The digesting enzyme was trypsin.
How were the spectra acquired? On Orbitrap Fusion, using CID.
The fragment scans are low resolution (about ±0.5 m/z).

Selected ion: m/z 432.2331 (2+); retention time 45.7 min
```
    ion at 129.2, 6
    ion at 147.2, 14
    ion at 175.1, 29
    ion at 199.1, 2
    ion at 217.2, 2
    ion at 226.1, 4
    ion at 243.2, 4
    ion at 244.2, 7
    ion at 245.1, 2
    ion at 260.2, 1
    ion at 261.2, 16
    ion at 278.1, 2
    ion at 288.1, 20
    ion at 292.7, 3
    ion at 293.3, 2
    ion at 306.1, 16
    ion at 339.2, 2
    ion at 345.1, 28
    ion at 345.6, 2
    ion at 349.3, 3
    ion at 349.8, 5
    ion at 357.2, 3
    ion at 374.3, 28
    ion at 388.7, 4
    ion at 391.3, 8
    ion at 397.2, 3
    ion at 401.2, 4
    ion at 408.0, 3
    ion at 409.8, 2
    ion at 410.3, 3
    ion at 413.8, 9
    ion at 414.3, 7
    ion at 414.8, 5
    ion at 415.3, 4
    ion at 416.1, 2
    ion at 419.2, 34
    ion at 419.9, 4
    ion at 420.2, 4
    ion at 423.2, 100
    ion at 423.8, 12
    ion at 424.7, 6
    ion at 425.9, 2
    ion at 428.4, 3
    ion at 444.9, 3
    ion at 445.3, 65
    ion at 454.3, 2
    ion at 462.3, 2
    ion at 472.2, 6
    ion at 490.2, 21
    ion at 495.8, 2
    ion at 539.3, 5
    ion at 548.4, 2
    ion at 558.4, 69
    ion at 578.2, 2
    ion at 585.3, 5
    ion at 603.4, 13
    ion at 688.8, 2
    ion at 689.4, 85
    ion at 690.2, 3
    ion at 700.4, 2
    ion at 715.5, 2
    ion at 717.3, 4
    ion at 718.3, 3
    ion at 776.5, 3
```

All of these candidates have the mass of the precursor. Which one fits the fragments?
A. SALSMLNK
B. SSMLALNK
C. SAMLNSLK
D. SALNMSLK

B fits best. Count the b and y ions that match: 8 for A, 15 for B, 6 for C and 5 for D.

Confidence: 0.99
Assignments:
- y1, 147.2
- y2, 261.2
- y3, 374.3
- y4, 445.3
- y5, 558.4
- y6, 689.4
- y6^2, 345.1
- y7, 776.5
- y7^2, 388.7
- b2, 175.1
- b3, 306.1
- b4, 419.2
- b5, 490.2
- b6, 603.4
- b7, 717.3
- y1-18, 129.2
- y2-18, 243.2
- y2-17, 244.2
- y4-17, 428.4
- b3-18, 288.1
- b4-18, 401.2
- b5-18, 472.2
- b6-18, 585.3
- a3, 278.1
- a4, 391.3
- prec-18^2, 423.2